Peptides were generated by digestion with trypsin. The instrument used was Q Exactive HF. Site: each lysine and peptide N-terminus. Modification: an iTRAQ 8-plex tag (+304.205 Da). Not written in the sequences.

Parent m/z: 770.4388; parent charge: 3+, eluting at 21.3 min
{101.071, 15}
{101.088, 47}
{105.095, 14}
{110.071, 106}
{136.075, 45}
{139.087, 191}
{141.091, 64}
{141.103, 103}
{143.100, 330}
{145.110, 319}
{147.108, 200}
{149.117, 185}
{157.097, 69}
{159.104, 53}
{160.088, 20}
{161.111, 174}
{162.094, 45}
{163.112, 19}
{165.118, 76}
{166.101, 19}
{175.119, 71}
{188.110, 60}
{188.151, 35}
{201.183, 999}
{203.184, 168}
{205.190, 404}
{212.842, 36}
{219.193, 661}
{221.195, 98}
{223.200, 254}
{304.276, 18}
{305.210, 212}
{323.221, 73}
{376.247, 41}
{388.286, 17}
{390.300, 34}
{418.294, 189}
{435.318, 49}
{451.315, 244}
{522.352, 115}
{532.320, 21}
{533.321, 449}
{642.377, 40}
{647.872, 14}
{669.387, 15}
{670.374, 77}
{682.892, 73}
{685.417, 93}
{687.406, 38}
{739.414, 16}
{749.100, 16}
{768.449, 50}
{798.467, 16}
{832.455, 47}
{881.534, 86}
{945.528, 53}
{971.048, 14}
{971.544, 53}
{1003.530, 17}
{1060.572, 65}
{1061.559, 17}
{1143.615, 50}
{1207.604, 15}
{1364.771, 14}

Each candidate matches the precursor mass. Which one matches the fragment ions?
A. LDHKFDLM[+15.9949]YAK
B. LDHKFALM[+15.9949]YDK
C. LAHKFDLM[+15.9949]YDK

Choose A, LDHKFDLM[+15.9949]YAK. Compare the matched b and y ions: 11 for A, 5 for B and 2 for C.

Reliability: almost certain, 99%
Explained peaks: 110.071 = immonium H | 136.075 = immonium Y | 305.210 = whole tag | 390.300 = a1 | 418.294 = b1 | 451.315 = y1 | 522.352 = y2 | 533.321 = b2 | 642.377 = a3 | 670.374 = b3 | 682.892 = b6^2 | 685.417 = y3 | 749.100 = p-CH4SO^3 | 768.449 = y4-CH4SO | 832.455 = y4 | 881.534 = y5-CH4SO | 945.528 = y5 | 1060.572 = y6 | 1364.771 = b6